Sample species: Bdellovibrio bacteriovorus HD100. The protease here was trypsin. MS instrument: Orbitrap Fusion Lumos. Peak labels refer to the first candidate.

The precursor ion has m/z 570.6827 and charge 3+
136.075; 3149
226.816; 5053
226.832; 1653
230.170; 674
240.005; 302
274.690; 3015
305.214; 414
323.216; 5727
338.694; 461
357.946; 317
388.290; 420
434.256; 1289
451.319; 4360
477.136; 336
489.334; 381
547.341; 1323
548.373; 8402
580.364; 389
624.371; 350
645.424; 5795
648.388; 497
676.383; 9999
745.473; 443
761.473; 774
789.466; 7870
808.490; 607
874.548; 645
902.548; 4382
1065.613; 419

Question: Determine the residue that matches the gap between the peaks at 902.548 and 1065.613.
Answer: The interval measures 163.065 and matches tyrosine (Y), residue mass 163.063.

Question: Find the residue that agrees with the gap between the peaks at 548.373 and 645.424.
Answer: Peak-to-peak difference 97.051; matches proline (P), residue mass 97.053.

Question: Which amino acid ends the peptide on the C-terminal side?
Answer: K = lysine.

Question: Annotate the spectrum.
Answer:
m/z 136.08: Y immonium
m/z 274.69: y2 2+
m/z 305.21: intact tag
m/z 323.22: y3 2+
m/z 434.26: b1
m/z 451.32: y1
m/z 547.34: b2
m/z 548.37: y2
m/z 645.42: y3
m/z 648.39: a3
m/z 676.38: b3
m/z 761.47: a4
m/z 789.47: b4
m/z 808.49: y4
m/z 902.55: b5
m/z 1065.61: b6

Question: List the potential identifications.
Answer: (+304.21)-EIEILYPPK(+304.21) (0.99)

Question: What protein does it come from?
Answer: EF-hand domain-containing protein (Bd2414, Q6MKH7), residues 443 to 451.

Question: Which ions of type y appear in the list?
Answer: y1, y2, y3 and y4.